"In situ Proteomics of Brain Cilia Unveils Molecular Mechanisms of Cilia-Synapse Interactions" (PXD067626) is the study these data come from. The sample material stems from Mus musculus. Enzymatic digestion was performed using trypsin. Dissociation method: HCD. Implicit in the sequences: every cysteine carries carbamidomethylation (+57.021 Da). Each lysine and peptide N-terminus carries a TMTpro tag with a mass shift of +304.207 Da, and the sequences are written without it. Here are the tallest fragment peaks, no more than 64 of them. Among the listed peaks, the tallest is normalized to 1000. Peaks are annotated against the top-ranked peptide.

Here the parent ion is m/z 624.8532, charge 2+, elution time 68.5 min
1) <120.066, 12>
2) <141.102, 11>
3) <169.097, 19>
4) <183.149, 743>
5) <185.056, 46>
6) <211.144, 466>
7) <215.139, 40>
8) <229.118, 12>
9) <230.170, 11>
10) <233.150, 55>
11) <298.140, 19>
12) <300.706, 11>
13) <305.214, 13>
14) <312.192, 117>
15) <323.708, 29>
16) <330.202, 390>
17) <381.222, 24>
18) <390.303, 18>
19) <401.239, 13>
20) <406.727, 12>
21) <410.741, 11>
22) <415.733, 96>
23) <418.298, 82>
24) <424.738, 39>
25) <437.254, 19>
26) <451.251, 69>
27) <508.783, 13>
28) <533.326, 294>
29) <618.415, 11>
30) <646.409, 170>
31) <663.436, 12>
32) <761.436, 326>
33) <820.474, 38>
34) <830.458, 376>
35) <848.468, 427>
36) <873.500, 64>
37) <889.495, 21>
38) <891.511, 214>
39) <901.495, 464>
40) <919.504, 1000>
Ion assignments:
120.066: y1
141.102: internal AP-CO
169.097: internal AP
183.149: internal PI-CO
211.144: internal PI
215.139: y2-H2O
229.118: internal DI
233.150: y2
305.214: intact tag
312.192: y3-H2O
330.202: y3
390.303: a1
401.239: y4
418.298: b1
533.326: b2
618.415: a3
646.409: b3
761.436: b4
820.474: a5
830.458: b5-H2O
848.468: b5
891.511: a6
901.495: b6-H2O
919.504: b6
Match: LDIDSAPIT
Match probability: 99%
Chemical formula: C49[13C]7H94N10[15N]2O19
Precursor mass error: -1.2 ppm
Cleavages seen: 8 of 8
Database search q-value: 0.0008
From protein: Pyruvate kinase PKM (Pkm, P52480)
Location: 33-41
Protein's organism: Mus musculus
Specificity: one end was not made by the enzyme